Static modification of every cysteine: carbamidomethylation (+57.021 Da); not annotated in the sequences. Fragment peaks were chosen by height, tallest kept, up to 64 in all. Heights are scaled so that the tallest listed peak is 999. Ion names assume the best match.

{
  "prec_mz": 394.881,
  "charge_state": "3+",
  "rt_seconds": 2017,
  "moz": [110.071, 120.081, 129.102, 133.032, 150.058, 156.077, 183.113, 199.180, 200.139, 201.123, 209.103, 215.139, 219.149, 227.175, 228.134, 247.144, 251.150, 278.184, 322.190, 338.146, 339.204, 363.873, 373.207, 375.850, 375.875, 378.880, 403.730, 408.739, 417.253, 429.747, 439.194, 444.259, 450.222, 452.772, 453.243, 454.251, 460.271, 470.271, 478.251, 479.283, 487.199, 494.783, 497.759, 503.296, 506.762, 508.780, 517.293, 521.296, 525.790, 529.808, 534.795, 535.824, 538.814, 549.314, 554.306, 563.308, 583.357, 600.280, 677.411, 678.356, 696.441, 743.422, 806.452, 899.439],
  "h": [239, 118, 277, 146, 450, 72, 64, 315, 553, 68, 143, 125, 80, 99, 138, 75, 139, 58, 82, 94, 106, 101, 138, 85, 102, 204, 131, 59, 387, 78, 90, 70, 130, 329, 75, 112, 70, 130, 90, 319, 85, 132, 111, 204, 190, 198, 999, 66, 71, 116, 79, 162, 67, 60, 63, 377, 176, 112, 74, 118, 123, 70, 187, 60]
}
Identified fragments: 110.071 H immonium, 150.058 y1, 199.180 internal II-28, 200.139 a2, 209.103 internal HA, 227.175 internal II, 228.134 b2, 251.150 internal IH, 338.146 internal HAE, 339.204 b3-17, 408.739 b7-17(2+), 417.253 b7(2+), 444.259 b8-17(2+), 452.772 b8(2+), 453.243 b4-17, 470.271 b4, 478.251 y8(2+), 487.199 y4, 508.780 b9-17(2+), 517.293 b9(2+), 525.790 y9-18(2+), 534.795 y9(2+), 583.357 b5, 600.280 y5, 696.441 b6
Peptide candidates:
  NIKNIIHAEM (0.99)
Modified residues: none | Chemical formula: C51H87N15O15S | Calculated mass: 1181.6227 Da | Bond coverage: 8 of 9 | Measured neutral mass: 1181.621 Da

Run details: Conditions of this sample: run type: standard. Which fragmentation method? HCD. Origin: chemical peptide synthesis.